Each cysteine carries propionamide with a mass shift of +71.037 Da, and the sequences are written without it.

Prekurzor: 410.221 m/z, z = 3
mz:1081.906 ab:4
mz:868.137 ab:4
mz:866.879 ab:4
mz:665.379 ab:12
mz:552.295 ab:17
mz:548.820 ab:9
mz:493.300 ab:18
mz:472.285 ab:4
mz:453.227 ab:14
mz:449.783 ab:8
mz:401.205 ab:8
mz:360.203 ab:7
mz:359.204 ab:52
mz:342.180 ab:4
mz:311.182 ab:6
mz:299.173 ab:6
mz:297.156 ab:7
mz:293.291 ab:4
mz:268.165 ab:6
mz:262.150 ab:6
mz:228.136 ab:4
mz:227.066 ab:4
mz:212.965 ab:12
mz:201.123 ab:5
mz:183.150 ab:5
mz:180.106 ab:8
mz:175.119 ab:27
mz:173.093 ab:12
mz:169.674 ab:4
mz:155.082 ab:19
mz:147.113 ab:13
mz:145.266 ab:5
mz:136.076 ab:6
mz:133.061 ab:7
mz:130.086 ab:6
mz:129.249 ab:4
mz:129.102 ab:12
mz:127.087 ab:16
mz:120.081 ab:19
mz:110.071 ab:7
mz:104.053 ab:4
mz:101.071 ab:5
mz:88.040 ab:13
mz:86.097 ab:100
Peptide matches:
1. TALDLDQIPSR: 0.99
Chemical formula: C52H89N15O19; Monoisotopic mass: 1227.6459 Da; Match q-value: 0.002; Species: Bos taurus; Neutral mass: 1227.641 Da; Order not shown by the fragments: T1-A2, L3-D4, L5-Q7
Matched peaks: 86.097 = L/I immonium, 359.204 = y3, 175.119 = y1, 155.082 = b2-18, 88.040 = D immonium, 173.093 = b2, 180.106 = y3(2+), 401.205 = b4, 268.165 = b3-18, 262.150 = y2, 101.071 = Q immonium, 472.285 = y4, 342.180 = y3-17, 228.136 = y4-17(2+)

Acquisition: Sample from Bos taurus. Recorded for this sample: strain: German Holstein; material: kidney cortex and medulla; medium: total mixed ration, 15% crude protein. Proteins were subjected to digestion with trypsin. These spectra were measured on Q Exactive HF.